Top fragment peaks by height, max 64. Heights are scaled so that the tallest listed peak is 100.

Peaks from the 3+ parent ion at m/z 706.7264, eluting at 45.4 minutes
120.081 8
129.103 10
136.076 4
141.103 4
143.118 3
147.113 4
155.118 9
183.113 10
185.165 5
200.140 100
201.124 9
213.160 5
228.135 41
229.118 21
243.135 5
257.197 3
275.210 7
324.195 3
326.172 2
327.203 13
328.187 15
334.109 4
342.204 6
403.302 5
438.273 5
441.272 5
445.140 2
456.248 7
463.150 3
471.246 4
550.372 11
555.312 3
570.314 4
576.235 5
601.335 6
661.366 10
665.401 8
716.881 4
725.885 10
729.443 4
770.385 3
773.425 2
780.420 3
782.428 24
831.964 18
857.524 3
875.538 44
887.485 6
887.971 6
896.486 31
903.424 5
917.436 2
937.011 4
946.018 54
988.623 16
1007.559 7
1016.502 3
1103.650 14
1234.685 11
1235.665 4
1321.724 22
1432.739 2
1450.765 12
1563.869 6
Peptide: NIVEVLESMDLPIDFKKK
P(correct): 0.99
Close rivals: none
Calculated mass: 2117.1442 Da | Precursor mass error: +6.2 ppm | Bond coverage: 15 of 17 | Protein: Uncharacterized protein (MMP0432, Q6M040) | Protein positions: 141-158 | Precursor neutral mass: 2117.157 Da | Order not shown by the fragments: N1-I2, P12-I13
Identified fragments:
imm(F): 120.08
y(1)-H2O: 129.10
y(1): 147.11
IV-CO internal: 185.17
a(2): 200.14
VE-CO internal: 201.12
IV internal: 213.16
b(2): 228.14
VE internal: 229.12
LE internal: 243.14
y(2)-H2O: 257.20
y(2): 275.21
y(5)-H2O^2: 324.20
DLP internal: 326.17
b(3): 327.20
VEV internal: 328.19
SMD internal: 334.11
IVE internal: 342.20
y(3): 403.30
y(7)^2: 438.27
IVEV internal: 441.27
b(4): 456.25
ESMD internal: 463.15
EVLE internal: 471.25
y(4): 550.37
b(5): 555.31
PIDFK internal: 601.34
y(11)^2: 661.37
y(5): 665.40
y(12)-H2O^2: 716.88
y(12)^2: 725.89
y(13)-H2O^2: 773.43
b(7)-NH3: 780.42
y(13)^2: 782.43
y(14)^2: 831.96
y(7)-H2O: 857.52
y(7): 875.54
y(15)-H2O^2: 887.49
y(15)-NH3^2: 887.97
y(15)^2: 896.49
y(16)-H2O^2: 937.01
y(16)^2: 946.02
y(8): 988.62
y(9): 1103.65
y(10): 1234.69
y(11): 1321.72
y(12): 1450.77

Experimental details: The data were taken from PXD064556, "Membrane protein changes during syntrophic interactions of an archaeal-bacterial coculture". The study's record names Nitratidesulfovibrio vulgaris str. Hildenborough and Methanococcus maripaludis S2. Conditions of this sample: treatment: monoculture; material: whole cells; medium: CCMA medium, anaerobic, 37 °C; time: stationary phase. Digestion: trypsin. Spectra from Orbitrap Exploris 480, fragmentation method HCD.